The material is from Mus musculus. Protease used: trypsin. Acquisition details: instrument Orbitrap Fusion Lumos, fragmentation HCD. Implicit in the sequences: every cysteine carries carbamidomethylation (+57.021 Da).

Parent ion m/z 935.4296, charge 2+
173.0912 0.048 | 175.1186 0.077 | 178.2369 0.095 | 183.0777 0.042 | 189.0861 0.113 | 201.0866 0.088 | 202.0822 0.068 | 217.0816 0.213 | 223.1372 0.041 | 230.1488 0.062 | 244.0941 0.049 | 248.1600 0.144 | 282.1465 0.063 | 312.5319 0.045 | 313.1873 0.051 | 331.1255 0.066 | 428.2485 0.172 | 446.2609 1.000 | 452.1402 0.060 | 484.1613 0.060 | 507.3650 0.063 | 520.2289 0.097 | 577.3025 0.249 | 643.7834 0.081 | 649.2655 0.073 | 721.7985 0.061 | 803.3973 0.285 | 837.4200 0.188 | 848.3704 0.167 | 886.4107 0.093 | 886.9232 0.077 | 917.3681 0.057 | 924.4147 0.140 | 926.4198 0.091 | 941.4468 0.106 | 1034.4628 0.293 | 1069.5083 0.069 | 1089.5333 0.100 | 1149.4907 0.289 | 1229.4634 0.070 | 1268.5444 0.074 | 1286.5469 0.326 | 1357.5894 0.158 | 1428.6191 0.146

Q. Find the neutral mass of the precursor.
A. Using (m/z − 1.00728) × 2, the mass is 1868.845 Da.

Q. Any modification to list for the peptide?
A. None.

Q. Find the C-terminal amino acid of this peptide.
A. R (arginine).

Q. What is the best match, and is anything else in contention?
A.
* EAIQAAHDSVAQEGQCR (prob. 99%)

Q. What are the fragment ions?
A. a2 at 173.0912, y1 at 175.1186, b2-H2O at 183.0777, b2 at 201.0866, int. AIQ at 313.1873, y4 at 520.2289, y11++ at 643.7834, y5 at 649.2655, y7 at 848.3704, p-H2O++ at 926.4198, y9 at 1034.4628, y10 at 1149.4907, y11-H2O at 1268.5444, y11 at 1286.5469, y12 at 1357.5894, y13 at 1428.6191

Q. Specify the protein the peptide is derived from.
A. Ubiquitin carboxyl-terminal hydrolase isozyme L1 (Uchl1, Q9R0P9), residues 137 to 153.

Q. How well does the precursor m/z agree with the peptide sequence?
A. Using the theoretical m/z of 935.4290, one obtains an error of +0.6 ppm.

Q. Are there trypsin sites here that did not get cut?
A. No missed cleavages.